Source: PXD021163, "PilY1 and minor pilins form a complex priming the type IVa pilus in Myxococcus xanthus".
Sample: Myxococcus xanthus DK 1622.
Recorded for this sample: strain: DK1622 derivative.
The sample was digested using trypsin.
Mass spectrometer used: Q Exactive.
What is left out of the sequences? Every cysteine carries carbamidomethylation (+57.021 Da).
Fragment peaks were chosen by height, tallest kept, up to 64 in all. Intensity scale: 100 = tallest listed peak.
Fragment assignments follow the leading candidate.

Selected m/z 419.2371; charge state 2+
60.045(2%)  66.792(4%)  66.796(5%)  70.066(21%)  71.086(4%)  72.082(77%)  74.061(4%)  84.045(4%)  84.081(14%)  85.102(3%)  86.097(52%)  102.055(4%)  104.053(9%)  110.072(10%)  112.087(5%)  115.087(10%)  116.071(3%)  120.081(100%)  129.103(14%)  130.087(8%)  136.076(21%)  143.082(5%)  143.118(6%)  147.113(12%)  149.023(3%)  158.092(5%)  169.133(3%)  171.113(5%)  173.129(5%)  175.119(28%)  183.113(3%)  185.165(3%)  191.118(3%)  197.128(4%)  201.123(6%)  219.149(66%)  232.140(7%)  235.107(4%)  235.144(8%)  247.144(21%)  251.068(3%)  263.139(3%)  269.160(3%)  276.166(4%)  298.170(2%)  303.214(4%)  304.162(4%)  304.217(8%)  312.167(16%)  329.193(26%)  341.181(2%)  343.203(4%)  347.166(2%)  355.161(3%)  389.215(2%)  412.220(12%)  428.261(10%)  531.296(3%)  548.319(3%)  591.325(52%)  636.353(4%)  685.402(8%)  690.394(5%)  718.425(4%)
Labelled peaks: 175.119: y1, 232.140: y2, 329.193: y3, 428.261: y4, 591.325: y5, 690.394: y6, 247.144: b2, 158.092: y1-17, 312.167: y3-17, 219.149: a2, 169.133: internal VP-28, 197.128: internal VP, 235.144: internal VY-28, 263.139: internal VY, 70.066: P immonium, 72.082: V immonium, 112.087: R-17 immonium, 120.081: F immonium, 136.076: Y immonium
What it could be:
  FVYVPGR, 90%
Modifications: none
Calculated mass: 836.4545 Da
Cleavages seen: 6 of 6
From protein: Leucine--tRNA ligase (leuS, Q1D544)
Protein's organism: Myxococcus xanthus
Residues the ladder does not order: none